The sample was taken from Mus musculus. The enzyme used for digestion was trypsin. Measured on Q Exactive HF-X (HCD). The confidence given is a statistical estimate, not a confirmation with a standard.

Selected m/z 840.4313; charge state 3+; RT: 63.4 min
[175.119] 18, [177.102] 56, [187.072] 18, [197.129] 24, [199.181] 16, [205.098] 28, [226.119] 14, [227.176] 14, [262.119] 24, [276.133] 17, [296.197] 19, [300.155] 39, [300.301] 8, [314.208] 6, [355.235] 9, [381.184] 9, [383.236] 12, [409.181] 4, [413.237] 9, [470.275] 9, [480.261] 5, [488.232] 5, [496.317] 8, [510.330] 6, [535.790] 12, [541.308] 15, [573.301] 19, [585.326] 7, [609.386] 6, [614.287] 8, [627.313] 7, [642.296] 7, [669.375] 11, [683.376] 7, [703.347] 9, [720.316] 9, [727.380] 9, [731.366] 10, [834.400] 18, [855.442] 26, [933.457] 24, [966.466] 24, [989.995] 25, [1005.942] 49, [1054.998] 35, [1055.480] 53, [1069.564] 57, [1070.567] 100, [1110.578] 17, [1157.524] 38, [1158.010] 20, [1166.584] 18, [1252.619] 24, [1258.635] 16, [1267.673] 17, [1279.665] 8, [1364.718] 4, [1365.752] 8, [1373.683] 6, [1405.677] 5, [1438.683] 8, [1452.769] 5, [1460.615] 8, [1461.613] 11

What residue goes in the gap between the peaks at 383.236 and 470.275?
The spacing comes out at 87.039. That corresponds to serine (S), residue mass 87.032.

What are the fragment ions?
383.236 y3 +HVK | 470.275 y4 +S | 669.375 y6 +QA | 855.442 y7 +W | 1252.619 y10 +PNW | 933.457 y15++ | 1110.578 y18++ +LQI | 187.072 b2 +GE | 300.155 b3 +I | 413.237 b4 +L | 541.308 b5 +Q | 1267.673 b11 | 1364.718 b12 +P | 989.995 b16++ | 731.366 b13-NH3++ | 355.235 internal ILQ

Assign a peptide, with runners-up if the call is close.
GEILQIVNREDPNWWQASHVK 0.99